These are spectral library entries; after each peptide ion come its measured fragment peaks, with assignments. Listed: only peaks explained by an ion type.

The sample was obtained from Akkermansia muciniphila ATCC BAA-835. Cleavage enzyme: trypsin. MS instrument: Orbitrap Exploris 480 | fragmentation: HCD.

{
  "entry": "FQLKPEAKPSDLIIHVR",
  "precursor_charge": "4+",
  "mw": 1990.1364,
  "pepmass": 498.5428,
  "MZ": [120.081, 524.330, 411.247, 525.314, 737.923, 276.134, 1049.610, 637.416, 426.234, 492.619, 952.549, 492.285, 677.873, 298.139, 300.118, 206.127, 274.188, 259.108, 242.186, 175.119, 200.140, 262.670, 389.220, 535.319, 110.071, 865.519, 350.541, 750.502, 621.327, 227.103, 534.982, 589.353, 743.406, 814.449, 734.417, 199.108, 476.779, 185.093],
  "ab": [1.00, 0.74, 0.54, 0.46, 0.41, 0.34, 0.31, 0.19, 0.17, 0.16, 0.15, 0.14, 0.14, 0.12, 0.12, 0.12, 0.11, 0.11, 0.11, 0.11, 0.10, 0.09, 0.09, 0.09, 0.08, 0.08, 0.08, 0.07, 0.07, 0.07, 0.06, 0.06, 0.05, 0.04, 0.04, 0.04, 0.04, 0.04],
  "annotation": ["F immonium", "y4", "y3", "y9^2", "y13^2", "b2", "y9", "y5", "int KPEA", "y13^3 isotope", "y8", "y13^3", "b12^2", "int PEA", "int PSD", "y3^2", "y2", "b2-NH3", "int LK", "y1", "int AK", "y4^2", "b3", "y14^3 isotope", "H immonium", "y7", "y9^3", "y6", "b11^2", "int PE", "y14^3", "y10^2", "b6", "b7", "b13^2", "int PE-CO", "y8^2", "int PS"]
}
Estimated probability: 0.99

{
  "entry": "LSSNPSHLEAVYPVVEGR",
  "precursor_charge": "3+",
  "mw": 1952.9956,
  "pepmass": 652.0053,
  "MZ": [656.373, 136.076, 328.690, 819.437, 1036.506, 1135.575, 460.252, 559.321, 1118.580, 836.426, 920.965, 173.129, 110.071, 201.124, 877.449, 232.141, 169.134, 410.223, 989.542, 776.909, 918.506, 175.119, 965.473, 1231.669, 197.129, 518.757, 361.183, 723.344, 1298.631, 639.353],
  "ab": [1.00, 0.45, 0.30, 0.24, 0.23, 0.23, 0.21, 0.16, 0.13, 0.11, 0.10, 0.10, 0.10, 0.10, 0.10, 0.09, 0.08, 0.08, 0.08, 0.08, 0.08, 0.07, 0.07, 0.06, 0.06, 0.06, 0.06, 0.05, 0.05, 0.03],
  "annotation": ["y6", "Y immonium", "y6^2", "y7", "b10", "b11", "y4", "y5", "y10", "b8", "y17^2", "a2", "H immonium", "b2", "y16^2", "y2", "int PV-CO", "y7^2", "y9", "y14^2", "y8", "y1", "b9", "y11", "int PV", "b10^2", "y3", "b7", "b12", "y6-NH3"]
}
Estimated probability: 0.99

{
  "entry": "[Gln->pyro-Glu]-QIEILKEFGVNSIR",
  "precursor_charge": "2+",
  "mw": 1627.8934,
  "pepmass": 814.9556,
  "MZ": [921.480, 1049.575, 792.438, 467.251, 354.166, 1162.659, 645.369, 439.256, 175.119, 525.292, 120.081, 258.144, 837.473, 581.833, 806.448, 197.128, 242.186, 102.055, 225.123, 489.280, 580.335, 805.949, 638.376, 101.071, 240.134, 984.537, 173.129, 903.465, 201.123, 588.352, 326.171, 904.457],
  "ab": [1.00, 0.81, 0.64, 0.57, 0.53, 0.41, 0.35, 0.33, 0.24, 0.24, 0.22, 0.22, 0.17, 0.17, 0.17, 0.16, 0.16, 0.16, 0.13, 0.11, 0.10, 0.10, 0.08, 0.08, 0.08, 0.07, 0.07, 0.07, 0.06, 0.06, 0.05, 0.05],
  "annotation": ["y8", "y9", "y7", "b4", "b3", "y10", "y6", "a4", "y1", "y9^2", "F immonium", "int KE", "b7", "y10^2", "precursor-NH3^2", "a2", "int LK", "E immonium", "b2", "y4", "b5", "precursor-H2O^2", "y11^2", "Q immonium", "int KE-H2O", "b8", "int SI-CO", "y8-H2O", "int SI", "y5", "a3", "y8-NH3"]
}
Estimated probability: 0.99